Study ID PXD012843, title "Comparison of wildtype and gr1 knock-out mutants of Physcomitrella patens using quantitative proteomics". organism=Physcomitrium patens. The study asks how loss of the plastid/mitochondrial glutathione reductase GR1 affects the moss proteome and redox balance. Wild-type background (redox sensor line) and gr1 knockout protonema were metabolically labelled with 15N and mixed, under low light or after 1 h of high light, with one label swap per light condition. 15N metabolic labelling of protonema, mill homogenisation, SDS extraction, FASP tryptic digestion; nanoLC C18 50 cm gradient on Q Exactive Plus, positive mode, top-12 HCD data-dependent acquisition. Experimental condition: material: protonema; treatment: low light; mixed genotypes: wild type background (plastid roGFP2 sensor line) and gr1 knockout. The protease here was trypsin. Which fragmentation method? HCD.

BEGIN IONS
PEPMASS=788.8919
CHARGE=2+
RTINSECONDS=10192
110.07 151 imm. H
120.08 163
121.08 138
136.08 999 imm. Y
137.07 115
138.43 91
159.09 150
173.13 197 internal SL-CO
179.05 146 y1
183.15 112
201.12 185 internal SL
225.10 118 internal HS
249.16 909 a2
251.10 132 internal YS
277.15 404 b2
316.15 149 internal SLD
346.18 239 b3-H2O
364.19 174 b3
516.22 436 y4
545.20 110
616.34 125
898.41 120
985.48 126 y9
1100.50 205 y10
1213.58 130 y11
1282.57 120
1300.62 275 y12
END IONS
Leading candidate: LYSLDAGDIIHSLC[+57.0215] [0.90]
Formula: C69H109N17O23S
Calculated monoisotopic mass: 1575.7603 Da
Intensity explained: 80%
Backbone bonds with an ion: 6 of 13
Neutral mass: 1575.769 Da
Cleavage: one end was not made by the enzyme
Order not shown by the fragments: L1-Y2, A6-I10, H11-L13